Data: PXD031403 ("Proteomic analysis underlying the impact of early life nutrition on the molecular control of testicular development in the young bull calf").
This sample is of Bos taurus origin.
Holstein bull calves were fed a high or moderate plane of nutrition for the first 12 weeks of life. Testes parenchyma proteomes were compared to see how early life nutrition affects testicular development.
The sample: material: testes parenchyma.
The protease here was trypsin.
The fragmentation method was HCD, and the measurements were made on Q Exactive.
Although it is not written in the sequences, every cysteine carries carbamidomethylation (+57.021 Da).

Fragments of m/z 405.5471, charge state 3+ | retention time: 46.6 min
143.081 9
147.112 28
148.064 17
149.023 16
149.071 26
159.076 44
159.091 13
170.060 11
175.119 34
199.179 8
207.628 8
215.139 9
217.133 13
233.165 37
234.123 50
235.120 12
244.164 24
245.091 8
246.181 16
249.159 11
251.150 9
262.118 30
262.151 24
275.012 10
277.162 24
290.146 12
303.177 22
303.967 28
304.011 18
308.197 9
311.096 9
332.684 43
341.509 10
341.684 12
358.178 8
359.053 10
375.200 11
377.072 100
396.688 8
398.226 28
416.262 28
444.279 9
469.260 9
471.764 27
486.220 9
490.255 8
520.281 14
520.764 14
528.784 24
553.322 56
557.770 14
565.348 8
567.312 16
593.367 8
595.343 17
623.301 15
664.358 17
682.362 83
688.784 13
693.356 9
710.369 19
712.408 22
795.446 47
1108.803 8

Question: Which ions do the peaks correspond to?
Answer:
| m/z | ion |
|---|---|
| 682.362 | y5+ |
| 553.322 | y4+ |
| 795.446 | y6+ |
| 159.076 | b2+ |
| 332.684 | y5-H2O++ |
| 175.119 | y1+ |
| 398.226 | y6++ |
| 416.262 | y3+ |
| 471.764 | y7++ |
| 277.162 | y4++ |
| 528.784 | y8++ |
| 303.177 | y2+ |
| 664.358 | y5-H2O+ |
| 520.764 | b9++ |
| 341.684 | y5++ |
| 375.200 | int(NFI) |

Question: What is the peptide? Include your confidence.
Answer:
1) SANFIEHLQR (99%)

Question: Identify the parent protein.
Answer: E3 ubiquitin-protein ligase RNF114 (RNF114, Q4U5R4), residues 190 to 199.